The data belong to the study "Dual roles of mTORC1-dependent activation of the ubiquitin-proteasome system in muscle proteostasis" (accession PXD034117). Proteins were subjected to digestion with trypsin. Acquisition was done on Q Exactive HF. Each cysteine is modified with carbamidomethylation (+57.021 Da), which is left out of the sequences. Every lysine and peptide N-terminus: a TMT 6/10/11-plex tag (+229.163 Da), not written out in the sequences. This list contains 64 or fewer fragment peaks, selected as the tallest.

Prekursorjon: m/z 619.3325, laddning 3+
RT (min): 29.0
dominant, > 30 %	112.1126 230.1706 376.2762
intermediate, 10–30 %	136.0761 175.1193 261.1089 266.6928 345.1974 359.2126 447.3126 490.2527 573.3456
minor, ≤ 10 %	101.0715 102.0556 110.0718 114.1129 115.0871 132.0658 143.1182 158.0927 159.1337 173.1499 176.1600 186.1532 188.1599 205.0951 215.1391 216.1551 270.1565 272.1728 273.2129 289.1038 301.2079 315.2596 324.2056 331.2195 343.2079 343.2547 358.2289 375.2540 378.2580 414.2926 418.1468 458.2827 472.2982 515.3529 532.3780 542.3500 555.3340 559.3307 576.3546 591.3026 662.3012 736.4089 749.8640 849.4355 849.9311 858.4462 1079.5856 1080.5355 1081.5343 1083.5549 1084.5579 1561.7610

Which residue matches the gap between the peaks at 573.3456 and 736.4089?
It works out to 163.0633, which fits tyrosine (Y) (residue mass 163.0633).

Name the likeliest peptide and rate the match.
1. ELTYQSEEDRK (99%)

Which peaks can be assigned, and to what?
ion	m/z
imm Q	101.0715
imm E	102.0556
imm Y	136.0761
intact tag	230.1706
y2²⁺	266.6928
y3²⁺	324.2056
a1	331.2195
b1	359.2126
y1	376.2762
b2	472.2982
y2-NH3	515.3529
y2	532.3780
b3-H2O	555.3340
b3	573.3456
b4	736.4089
b7	1080.5355
b7 M+1	1081.5343

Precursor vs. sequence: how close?
theoretical_mz=619.3316; error=+1.5 ppm.